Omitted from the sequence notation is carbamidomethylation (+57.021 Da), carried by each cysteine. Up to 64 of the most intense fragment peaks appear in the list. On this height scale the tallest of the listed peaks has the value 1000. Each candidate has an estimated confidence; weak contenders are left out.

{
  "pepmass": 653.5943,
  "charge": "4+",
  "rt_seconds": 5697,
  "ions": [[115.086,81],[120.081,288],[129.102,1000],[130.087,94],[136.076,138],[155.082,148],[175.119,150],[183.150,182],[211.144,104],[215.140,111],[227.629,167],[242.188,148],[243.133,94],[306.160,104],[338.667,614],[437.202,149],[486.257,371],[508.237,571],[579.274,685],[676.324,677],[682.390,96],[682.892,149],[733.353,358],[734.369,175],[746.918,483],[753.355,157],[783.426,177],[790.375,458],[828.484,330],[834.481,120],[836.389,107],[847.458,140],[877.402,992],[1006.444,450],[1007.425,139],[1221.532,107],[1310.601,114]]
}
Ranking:
#1 IKEDPSLKPILEEIESGGPAAMMR, secure
PTMs: none
Elemental formula: C113H191N29O37S2
Precursor error: +3.2 ppm
Bond coverage: 15 of 23
Marked peaks:
ion	m/z
internal-GP	155.082
y1	175.119
internal-PI-CO	183.150
internal-PI	211.144
internal-LE-CO	215.140
b2	242.188
internal-LE	243.133
y2	306.160
y6++	338.667
y3	437.202
b4	486.257
y4	508.237
y5	579.274
y6	676.324
b12++	682.390
b12++ M+1	682.892
y7	733.353
b13++	746.918
b7	783.426
y8	790.375
y9	877.402
y10	1006.444

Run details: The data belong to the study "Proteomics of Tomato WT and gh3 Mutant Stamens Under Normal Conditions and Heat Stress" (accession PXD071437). This sample is of Solanum lycopersicum origin. Sample conditions: strain: Micro-Tom; material: stamens from 10 mm floral buds. Cleavage enzyme: trypsin. The mass spectrometer used for acquisition was Q Exactive.